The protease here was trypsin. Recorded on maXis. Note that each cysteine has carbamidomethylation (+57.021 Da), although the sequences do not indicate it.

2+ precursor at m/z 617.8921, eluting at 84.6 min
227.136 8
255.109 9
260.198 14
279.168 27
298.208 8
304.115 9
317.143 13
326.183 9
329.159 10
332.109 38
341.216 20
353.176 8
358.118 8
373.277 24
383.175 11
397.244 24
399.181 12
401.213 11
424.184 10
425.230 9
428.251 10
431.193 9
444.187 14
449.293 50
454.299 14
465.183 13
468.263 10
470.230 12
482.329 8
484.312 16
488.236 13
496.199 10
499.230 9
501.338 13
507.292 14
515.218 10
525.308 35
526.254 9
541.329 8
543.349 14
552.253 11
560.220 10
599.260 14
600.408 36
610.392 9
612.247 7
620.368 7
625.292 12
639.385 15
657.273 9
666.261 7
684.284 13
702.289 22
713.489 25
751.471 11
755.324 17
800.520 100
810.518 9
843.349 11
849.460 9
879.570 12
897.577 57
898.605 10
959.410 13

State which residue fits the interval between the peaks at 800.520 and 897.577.
The observed gap, 97.057, agrees with the residue mass of proline (P), 97.053.

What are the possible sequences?
[Gln->pyro-Glu]-QILPSIVQLLK, near certain

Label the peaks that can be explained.
260.198 → y2+
373.277 → y3+
501.338 → y4+
600.408 → y5+
713.489 → y6+
800.520 → y7+
897.577 → y8+
449.293 → y8++
484.312 → y4-NH3+
879.570 → y8-H2O+
341.216 → internal-IVQ
397.244 → internal-PSIV
428.251 → internal-SIVQ
454.299 → internal-IVQL

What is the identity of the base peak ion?
m/z 800.520 is due to y7+, that is, the last 7 residues (SIVQLLK), charge 1+.

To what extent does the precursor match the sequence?
m/z calculated: 617.8921. Resulting error: 0.0 ppm.

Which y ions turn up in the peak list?
y2, y3, y4, y5, y6, y7 and y8.

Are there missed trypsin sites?
None were missed.